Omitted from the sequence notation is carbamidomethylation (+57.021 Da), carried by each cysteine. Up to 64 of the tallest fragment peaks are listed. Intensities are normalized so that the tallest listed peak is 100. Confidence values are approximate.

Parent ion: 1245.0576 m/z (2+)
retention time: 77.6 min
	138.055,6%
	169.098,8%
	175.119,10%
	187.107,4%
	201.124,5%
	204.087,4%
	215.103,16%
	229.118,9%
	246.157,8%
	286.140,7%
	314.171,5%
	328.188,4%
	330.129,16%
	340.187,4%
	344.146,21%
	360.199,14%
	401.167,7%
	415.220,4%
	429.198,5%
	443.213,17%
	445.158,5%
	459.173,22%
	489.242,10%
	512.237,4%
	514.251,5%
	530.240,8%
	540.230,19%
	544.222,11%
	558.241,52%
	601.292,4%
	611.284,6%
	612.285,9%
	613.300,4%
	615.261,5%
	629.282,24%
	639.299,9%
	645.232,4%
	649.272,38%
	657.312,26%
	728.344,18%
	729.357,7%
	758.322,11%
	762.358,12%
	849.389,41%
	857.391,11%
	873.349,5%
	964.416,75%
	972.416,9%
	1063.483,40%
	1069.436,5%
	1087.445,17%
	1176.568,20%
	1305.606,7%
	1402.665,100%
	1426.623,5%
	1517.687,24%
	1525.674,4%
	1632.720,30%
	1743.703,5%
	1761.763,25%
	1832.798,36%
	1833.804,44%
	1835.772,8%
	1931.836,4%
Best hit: VDLDDVAEDDPELVDSICENAR (near certain, 99%)
Chemical formula: C101H161N27O44S
Calculated mass: 2488.0911 Da
Mass error: +3.8 ppm
Explained intensity: 84%
Backbone bonds with an ion: 20 of 21
Observed mass: 2488.101 Da
Identified fragments:
y1 175.119
y2 246.157
y3 360.199
y4 489.242
y5 649.272
y6 762.358
y7 849.389
y8 964.416
y9 1063.483
y10 1176.568
y11 1305.606
y12 1402.665
y13 1517.687
y14 1632.720
y15 1761.763
y16 1832.798
b2 215.103
b3 328.188
b4 443.213
b5 558.241
b6 657.312
b7 728.344
b8 857.391
b9 972.416
b10 1087.445
b13 1426.623
b5-H2O 540.230
b6-H2O 639.299
b10-H2O 1069.436
a2 187.107
a4 415.220
SI internal 201.124
DL internal 229.118
DVA internal 286.140
DDV internal 330.129
PEL internal 340.187
DLD internal 344.146
DDVA internal 401.167
DLDD internal 459.173
y16 13C 1833.804

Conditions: Species: Homo sapiens. Sample conditions: extract: whole proteome; method: triplex SILAC (light/medium/heavy), basic reversed-phase fractionation, Q Exactive; silac mix: light DMSO, medium lenalidomide 1 uM, heavy lenalidomide 10 uM; fraction: 07. Fragmentation by HCD.